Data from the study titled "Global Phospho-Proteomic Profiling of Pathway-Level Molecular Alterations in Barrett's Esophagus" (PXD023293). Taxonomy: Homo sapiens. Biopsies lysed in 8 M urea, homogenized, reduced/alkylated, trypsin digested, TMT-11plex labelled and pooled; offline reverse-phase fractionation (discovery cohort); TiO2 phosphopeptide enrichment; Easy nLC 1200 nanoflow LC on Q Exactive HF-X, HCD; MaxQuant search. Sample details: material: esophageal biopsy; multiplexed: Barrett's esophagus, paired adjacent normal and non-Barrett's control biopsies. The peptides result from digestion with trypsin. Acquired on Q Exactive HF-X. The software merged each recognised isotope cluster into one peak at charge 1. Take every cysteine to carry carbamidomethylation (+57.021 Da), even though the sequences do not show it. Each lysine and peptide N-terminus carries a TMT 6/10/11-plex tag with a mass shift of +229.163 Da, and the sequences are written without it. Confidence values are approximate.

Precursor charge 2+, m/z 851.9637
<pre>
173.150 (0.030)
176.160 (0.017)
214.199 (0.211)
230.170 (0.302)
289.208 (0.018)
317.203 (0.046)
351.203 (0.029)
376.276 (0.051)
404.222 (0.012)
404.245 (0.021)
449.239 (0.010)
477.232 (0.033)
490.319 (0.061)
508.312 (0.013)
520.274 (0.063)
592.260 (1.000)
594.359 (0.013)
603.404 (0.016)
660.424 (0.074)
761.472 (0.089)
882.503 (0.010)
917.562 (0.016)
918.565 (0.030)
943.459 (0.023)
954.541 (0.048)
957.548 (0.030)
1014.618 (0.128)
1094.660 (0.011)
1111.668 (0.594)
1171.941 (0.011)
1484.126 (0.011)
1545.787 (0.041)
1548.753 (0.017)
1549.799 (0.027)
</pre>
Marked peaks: 376.276 -> y1 +K; 490.319 -> y2 +N; 603.404 -> y3 +L; 660.424 -> y4 +G; 761.472 -> y5 +T; 917.562 -> y7 +GV; 1014.618 -> y8 +P; 1111.668 -> y9 +P; 317.203 -> b1 +S; 477.232 -> b2 +C; 592.260 -> b3 +D; 289.208 -> a1; 449.239 -> a2; 351.203 -> int. PPGV; 230.170 -> intact tag
Matches:
1. SCDPPGVTGLNK (very high, 99%)
PTMs: only the fixed ones; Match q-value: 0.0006; Protein match: SAM and SH3 domain-containing protein 1 (SASH1, O94885); Position in protein: 798-809; Taxon: Homo sapiens